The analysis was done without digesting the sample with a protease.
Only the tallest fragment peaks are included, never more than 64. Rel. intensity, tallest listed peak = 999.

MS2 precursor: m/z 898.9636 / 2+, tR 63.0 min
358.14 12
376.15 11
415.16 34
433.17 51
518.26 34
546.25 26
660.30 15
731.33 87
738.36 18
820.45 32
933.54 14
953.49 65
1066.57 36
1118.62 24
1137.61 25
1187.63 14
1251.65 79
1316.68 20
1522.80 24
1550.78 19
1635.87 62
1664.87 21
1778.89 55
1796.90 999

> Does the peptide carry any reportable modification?
Yes. Mods: cyclisation to pyroglutamate on the N-terminus.

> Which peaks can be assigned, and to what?
738.36: y6, 953.49: y8 +SK, 1066.57: y9 +I, 1137.61: y10 +A, 1251.65: y11 +N, 1522.80: y14 +TGI, 376.15: b3 +(pyro)-QYT, 433.17: b4 +G, 546.25: b5 +I, 660.30: b6 +N, 731.33: b7 +A, 1187.63: b11, 1316.68: b12 +E, 1550.78: b14 +FS, 358.14: b3-H2O, 415.16: b4-H2O, 518.26: a5, 1796.90: p

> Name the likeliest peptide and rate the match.
(pyro)-QYTGINAISKKEFSID
Match confidence: 90%

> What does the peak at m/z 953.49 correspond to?
The ion at m/z 953.49 is y8, corresponding to the last 8 residues (SKKEFSID), charge 1+.

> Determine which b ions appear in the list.
b3, b4, b5, b6, b7, b11, b12 and b14.

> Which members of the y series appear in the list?
y6, y8, y9, y10, y11 and y14.